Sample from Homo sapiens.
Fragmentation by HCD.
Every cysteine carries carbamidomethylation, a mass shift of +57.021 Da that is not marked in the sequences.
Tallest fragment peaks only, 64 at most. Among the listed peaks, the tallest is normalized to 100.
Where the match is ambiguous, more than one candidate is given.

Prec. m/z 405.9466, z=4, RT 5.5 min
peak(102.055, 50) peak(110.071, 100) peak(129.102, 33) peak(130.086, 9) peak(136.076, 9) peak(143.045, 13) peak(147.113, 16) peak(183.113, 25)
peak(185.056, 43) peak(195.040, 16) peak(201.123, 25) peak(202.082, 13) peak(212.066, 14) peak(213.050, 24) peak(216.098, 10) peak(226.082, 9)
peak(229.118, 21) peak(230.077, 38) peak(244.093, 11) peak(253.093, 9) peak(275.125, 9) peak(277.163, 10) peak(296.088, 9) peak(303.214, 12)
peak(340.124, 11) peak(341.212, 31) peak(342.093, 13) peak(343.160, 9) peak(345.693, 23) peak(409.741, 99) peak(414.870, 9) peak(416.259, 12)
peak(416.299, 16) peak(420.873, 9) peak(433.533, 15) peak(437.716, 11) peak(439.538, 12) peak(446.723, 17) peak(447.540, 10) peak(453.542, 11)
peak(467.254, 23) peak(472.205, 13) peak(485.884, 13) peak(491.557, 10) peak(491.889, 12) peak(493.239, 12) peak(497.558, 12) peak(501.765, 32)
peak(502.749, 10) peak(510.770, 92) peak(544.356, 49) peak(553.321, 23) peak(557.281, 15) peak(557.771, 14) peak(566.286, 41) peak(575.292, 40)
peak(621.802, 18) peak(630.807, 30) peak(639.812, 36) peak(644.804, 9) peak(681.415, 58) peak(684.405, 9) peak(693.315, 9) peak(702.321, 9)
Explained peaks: 147.113 [y1], 303.214 [y2], 416.299 [y3], 544.356 [y4], 681.415 [y5], 341.212 [y5++], 409.741 [y6++], 467.254 [y7++], 510.770 [y8++], 575.292 [y9++], 639.812 [y10++], 229.118 [b2], 343.160 [b3], 472.205 [b4], 129.102 [y1-H2O], 130.086 [y1-NH3], 501.765 [y8-H2O++], 566.286 [y9-H2O++], 630.807 [y10-H2O++], 201.123 [a2], 202.082 [int. DN-CO], 216.098 [int. NE-CO], 226.082 [int. NE-H2O], 230.077 [int. DN], 244.093 [int. NE], 253.093 [int. DH], 275.125 [int. HH], 340.124 [int. SDH], 102.055 [imm. E], 110.071 [imm. H]
Peptide matches:
1) LDNEESDHHQLRK | high
Elemental formula: C66H105N23O25
Monoisotopic mass: 1619.7652 Da
Precursor mass error: -4.9 ppm
Bond coverage: 11 of 12
Protein's organism: Homo sapiens